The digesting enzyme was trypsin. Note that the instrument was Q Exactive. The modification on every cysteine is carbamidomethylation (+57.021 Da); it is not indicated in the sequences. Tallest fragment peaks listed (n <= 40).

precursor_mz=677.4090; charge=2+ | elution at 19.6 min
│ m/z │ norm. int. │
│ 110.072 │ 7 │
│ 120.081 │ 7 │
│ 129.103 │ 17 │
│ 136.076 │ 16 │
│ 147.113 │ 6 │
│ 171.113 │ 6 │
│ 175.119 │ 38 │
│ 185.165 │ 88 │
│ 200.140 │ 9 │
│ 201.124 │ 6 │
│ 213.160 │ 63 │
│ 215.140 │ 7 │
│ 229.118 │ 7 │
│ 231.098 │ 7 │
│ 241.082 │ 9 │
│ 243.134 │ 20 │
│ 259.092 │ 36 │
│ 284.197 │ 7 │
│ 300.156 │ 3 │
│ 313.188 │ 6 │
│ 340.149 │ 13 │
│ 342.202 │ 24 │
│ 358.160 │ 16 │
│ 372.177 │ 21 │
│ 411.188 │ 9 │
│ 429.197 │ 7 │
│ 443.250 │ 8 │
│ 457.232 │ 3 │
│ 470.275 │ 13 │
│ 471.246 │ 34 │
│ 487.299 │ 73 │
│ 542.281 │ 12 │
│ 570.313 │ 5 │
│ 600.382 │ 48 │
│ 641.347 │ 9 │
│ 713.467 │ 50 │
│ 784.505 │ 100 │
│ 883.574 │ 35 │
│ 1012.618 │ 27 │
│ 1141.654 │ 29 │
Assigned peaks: 175.12 y1 +R | 487.30 y4 +PSK | 600.38 y5 +I | 713.47 y6 +I | 784.51 y7 +A | 883.57 y8 +V | 1012.62 y9 +E | 1141.65 y10 +E | 213.16 b2 +VL | 342.20 b3 +E | 471.25 b4 +E | 570.31 b5 +V | 641.35 b6 +A | 470.28 y4-NH3 | 185.17 a2 | 443.25 a4 | 171.11 internal-VA | 201.12 internal-EV-CO | 215.14 internal-LE-CO | 229.12 internal-EV | 231.10 internal-EE-CO | 241.08 internal-EE-H2O | 243.13 internal-LE | 259.09 internal-EE | 284.20 internal-VAI | 300.16 internal-EVA | 313.19 internal-PSK | 340.15 internal-EEV-H2O | 358.16 internal-EEV | 372.18 internal-LEE | 429.20 internal-EEVA
First choice: VLEEVAIIPSKR (confident, 99%)
PTMs: none | Molecular formula: C61H108N16O18 | Matched intensity: 91% | Bond coverage: 8 of 11 | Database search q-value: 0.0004 | Precursor neutral mass: 1352.803 Da | Order not shown by the fragments: V1-L2, P9-K11